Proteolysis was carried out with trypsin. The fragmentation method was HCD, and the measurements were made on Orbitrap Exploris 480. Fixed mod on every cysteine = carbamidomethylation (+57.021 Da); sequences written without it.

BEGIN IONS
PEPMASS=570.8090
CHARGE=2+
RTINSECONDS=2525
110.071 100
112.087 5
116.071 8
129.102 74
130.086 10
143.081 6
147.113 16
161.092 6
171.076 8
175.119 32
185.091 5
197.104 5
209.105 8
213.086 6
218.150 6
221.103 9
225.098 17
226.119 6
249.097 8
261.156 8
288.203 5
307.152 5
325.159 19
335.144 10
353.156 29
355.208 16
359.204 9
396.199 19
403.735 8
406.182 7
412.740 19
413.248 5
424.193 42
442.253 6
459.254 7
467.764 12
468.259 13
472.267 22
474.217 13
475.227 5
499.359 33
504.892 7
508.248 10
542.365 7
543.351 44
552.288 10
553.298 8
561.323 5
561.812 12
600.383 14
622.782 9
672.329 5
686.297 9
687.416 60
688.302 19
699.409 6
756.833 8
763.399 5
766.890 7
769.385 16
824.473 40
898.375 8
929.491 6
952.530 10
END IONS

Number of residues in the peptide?
Number of residues: 10.

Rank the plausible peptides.
1. STQHSQALLR, 0.99

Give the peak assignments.
110.071 imm. H
112.087 imm. R-NH3
161.092 a2
171.076 b2-H2O
175.119 y1
288.203 y2
335.144 internal QHS-H2O
353.156 internal QHS
403.735 y7-H2O++
412.740 y7++
424.193 internal HSQA
467.764 y8-H2O++
468.259 y8-NH3++
600.383 y5
687.416 y6
824.473 y7
952.530 y8